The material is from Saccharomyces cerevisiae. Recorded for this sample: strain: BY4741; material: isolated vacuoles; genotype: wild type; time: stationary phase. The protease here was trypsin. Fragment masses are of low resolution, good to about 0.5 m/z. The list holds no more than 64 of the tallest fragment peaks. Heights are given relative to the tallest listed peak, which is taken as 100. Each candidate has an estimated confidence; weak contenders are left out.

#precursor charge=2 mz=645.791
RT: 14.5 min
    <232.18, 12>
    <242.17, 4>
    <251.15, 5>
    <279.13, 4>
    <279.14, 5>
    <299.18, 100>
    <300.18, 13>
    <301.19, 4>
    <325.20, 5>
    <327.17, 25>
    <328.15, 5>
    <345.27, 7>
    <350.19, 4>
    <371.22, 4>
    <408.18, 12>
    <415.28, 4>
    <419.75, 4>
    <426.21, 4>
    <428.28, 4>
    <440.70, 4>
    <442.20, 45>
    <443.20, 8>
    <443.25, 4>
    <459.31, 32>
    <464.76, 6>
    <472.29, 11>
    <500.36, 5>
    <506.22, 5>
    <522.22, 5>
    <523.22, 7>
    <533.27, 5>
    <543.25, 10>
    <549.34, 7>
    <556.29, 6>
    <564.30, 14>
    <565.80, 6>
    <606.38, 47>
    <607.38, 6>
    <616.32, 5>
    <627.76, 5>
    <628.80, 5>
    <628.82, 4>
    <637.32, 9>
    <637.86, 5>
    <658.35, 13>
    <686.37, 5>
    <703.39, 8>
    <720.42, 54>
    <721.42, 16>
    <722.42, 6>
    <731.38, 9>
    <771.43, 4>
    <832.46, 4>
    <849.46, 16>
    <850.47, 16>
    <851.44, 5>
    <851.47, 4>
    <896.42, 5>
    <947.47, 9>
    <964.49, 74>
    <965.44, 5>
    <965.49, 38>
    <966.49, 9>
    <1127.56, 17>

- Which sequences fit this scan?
  YYDENFNLGR
P(correct): 99%

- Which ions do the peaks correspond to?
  [(232.18, "y2"), (299.18, "a2"), (327.17, "b2"), (345.27, "y3"), (442.20, "b3"), (443.20, "b3 M+1"), (459.31, "y4"), (543.25, "a4"), (564.30, "y9²⁺"), (606.38, "y5"), (607.38, "y5 M+1"), (703.39, "y6-NH3"), (720.42, "y6"), (721.42, "y6 M+1"), (849.46, "y7"), (947.47, "y8-NH3"), (964.49, "y8"), (965.44, "y8 M+1"), (1127.56, "y9")]